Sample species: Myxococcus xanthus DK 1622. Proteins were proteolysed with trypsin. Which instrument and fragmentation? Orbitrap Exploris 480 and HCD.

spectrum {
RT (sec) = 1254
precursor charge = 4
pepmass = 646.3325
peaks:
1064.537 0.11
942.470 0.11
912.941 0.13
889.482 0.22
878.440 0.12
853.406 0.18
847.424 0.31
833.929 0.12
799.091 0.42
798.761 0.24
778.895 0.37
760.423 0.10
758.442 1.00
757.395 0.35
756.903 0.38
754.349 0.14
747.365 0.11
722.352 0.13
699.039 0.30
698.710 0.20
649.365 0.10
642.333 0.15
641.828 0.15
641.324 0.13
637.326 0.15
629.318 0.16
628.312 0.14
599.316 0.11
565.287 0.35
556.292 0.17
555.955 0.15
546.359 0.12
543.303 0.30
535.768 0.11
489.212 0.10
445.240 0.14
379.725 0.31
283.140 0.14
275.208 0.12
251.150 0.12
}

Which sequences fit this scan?
GMDGKPIKDQPFELHMPDGTIKK
Confidence: 0.99

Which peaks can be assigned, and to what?
LH internal = 251.150; y2 = 275.208; y7²⁺ = 379.725; y8²⁺ = 445.240; b5 = 489.212; b10²⁺ = 535.768; y5 = 546.359; b15³⁺ = 565.287; y21⁴⁺ = 599.316; b17³⁺ = 641.324; prec-H2O⁴⁺ = 641.828; y18³⁺ = 698.710; y18³⁺ M+1 = 699.039; b13²⁺ = 722.352; y13²⁺ = 756.903; y7 = 758.442; y20³⁺ = 760.423; b14²⁺ = 778.895; y21³⁺ = 798.761; y21³⁺ M+1 = 799.091; b15²⁺ = 847.424; y15²⁺ = 878.440; y8 = 889.482; b16²⁺ = 912.941; b9 = 942.470